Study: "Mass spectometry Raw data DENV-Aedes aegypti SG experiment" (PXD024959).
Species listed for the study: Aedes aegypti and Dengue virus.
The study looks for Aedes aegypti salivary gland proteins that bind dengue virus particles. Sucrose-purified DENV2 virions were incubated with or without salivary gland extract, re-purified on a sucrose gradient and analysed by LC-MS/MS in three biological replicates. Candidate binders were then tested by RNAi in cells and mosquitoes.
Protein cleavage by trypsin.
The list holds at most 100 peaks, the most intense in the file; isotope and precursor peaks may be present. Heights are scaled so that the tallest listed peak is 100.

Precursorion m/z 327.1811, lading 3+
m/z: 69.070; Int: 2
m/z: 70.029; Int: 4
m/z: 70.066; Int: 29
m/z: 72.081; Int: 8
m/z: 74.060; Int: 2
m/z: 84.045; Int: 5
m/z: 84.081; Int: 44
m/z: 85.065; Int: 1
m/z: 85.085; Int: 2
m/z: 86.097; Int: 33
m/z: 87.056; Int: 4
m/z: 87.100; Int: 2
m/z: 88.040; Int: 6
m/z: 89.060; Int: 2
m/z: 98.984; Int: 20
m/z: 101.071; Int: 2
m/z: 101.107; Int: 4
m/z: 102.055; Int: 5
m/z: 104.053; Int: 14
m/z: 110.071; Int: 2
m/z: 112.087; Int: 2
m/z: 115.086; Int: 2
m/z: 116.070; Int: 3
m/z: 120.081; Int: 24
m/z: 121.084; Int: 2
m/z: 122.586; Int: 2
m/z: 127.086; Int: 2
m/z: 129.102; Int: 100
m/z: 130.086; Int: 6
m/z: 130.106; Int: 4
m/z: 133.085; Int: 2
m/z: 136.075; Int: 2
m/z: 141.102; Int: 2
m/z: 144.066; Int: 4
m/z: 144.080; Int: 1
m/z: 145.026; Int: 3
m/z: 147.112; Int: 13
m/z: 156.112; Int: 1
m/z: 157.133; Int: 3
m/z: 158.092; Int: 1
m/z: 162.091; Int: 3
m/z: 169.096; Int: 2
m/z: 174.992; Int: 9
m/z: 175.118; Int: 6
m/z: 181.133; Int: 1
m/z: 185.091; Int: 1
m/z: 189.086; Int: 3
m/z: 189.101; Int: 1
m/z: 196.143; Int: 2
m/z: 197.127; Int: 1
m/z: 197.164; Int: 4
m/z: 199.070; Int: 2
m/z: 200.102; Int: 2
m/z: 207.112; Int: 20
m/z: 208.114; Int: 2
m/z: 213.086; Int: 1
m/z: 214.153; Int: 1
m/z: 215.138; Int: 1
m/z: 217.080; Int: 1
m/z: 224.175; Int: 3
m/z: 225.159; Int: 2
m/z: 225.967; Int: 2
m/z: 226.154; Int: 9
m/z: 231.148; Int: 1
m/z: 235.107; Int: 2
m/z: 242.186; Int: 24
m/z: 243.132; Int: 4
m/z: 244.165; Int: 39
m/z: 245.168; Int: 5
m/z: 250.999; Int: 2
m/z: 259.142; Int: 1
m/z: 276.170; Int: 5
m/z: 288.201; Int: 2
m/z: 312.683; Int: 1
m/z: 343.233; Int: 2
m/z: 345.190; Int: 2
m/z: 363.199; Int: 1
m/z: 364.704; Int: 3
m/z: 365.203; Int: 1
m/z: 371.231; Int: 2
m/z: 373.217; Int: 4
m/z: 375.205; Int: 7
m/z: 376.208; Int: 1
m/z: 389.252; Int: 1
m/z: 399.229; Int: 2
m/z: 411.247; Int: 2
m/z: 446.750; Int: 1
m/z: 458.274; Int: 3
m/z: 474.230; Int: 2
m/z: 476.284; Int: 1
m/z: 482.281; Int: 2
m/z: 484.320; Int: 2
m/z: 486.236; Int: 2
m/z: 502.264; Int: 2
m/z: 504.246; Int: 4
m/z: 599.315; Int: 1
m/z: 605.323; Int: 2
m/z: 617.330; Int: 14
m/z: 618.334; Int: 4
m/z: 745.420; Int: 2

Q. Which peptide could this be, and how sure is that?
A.
  SFKLEMPK - confident

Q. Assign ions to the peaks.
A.
| m/z | ion |
|---|---|
| 70.066 | P immonium |
| 74.060 | y1++ |
| 84.045 | E-H2O immonium |
| 84.081 | K-NH3 immonium |
| 85.085 | K-NH3 immonium iso1 |
| 86.097 | L/I immonium |
| 87.100 | L/I immonium iso1 |
| 101.107 | K immonium |
| 102.055 | E immonium |
| 104.053 | M immonium |
| 120.081 | F immonium |
| 121.084 | F immonium iso1 |
| 122.586 | y2++ |
| 129.102 | y1-H2O |
| 130.086 | y1-NH3 |
| 130.106 | y1-H2O iso1 |
| 147.112 | y1 |
| 207.112 | a2 |
| 208.114 | a2 iso1 |
| 215.138 | int. LE-CO |
| 226.154 | y2-H2O |
| 235.107 | b2 |
| 242.186 | int. KL |
| 243.132 | int. LE |
| 244.165 | y2 |
| 245.168 | y2 iso1 |
| 276.170 | int. FK |
| 345.190 | b3-H2O |
| 363.199 | b3 |
| 364.704 | y6-NH3++ |
| 365.203 | y6-NH3++ iso1 |
| 373.217 | y6++ |
| 375.205 | y3 |
| 376.208 | y3 iso1 |
| 389.252 | int. FKL |
| 446.750 | y7++ |
| 458.274 | b4-H2O |
| 476.284 | b4 |
| 486.236 | y4-H2O |
| 502.264 | int. KLEM |
| 504.246 | y4 |
| 599.315 | y5-H2O |
| 605.323 | b5 |
| 617.330 | y5 |
| 618.334 | y5 iso1 |
| 745.420 | y6 |

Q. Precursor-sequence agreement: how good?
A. Computed m/z 327.1809, giving +0.6 ppm error.

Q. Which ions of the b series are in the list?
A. b2, b3, b4 and b5.

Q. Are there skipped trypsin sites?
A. Yes, 1; the enzyme did not cut after K3.